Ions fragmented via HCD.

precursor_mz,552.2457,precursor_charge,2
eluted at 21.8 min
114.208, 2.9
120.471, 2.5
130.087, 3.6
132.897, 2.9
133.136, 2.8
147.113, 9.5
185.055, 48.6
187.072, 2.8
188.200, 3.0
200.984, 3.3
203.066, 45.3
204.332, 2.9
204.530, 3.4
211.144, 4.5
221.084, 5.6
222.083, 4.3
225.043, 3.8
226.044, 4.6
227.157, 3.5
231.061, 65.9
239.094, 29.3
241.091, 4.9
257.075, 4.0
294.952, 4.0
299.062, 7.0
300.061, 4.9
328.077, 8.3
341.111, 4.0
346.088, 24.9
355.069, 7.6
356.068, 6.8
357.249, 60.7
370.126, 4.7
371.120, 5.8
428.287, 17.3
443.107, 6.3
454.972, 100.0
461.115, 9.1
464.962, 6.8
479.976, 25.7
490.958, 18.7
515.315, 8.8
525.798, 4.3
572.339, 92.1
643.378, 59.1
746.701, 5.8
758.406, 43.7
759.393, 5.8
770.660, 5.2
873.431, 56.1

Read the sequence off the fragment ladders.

Precursor record: m/z 552.2457 | charge 2+ | neutral mass 1102.477 Da.

Here is the y series, read from the C-terminus and starting from water plus a proton (19.018):
y1 147.113: +128.095 = K
y3 357.249: +210.136 = a gap, perhaps L/I + P
y4 428.287: +71.038 = A
y5 515.315: +87.028 = S
y6 572.339: +57.024 = G
y7 643.378: +71.039 = A
y8 758.406: +115.028 = D
y9 873.431: +115.025 = D
Step from the final y ion to the whole peptide (MH+): 230.05 = maybe D + D

The b ladder begins at 1.007 (a proton) and is read from the N-terminus:
b2 231.061: +230.054 = maybe D + D
b3 346.088: +115.027 = D
b4 461.115: +115.027 = D

Combined: <gap 230.054>DDAGSA<gap 210.136>K. These steps give only the mass of each gap.

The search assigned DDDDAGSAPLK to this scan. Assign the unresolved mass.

DD accounts for the 230.054 gap (calc. 230.054).
PL accounts for the 210.136 gap (calc. 210.137).
Calculated mass 1102.478 Da; observed 1102.477 Da.

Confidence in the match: near certain
Assigned peaks: 130.09 y1-NH3, 147.11 y1, 187.07 int DA, 203.07 a2, 211.14 int PL, 231.06 b2, 328.08 b3-H2O, 346.09 b3, 357.25 y3, 428.29 y4, 443.11 b4-H2O, 461.12 b4, 515.32 y5, 572.34 y6, 643.38 y7, 758.41 y8, 873.43 y9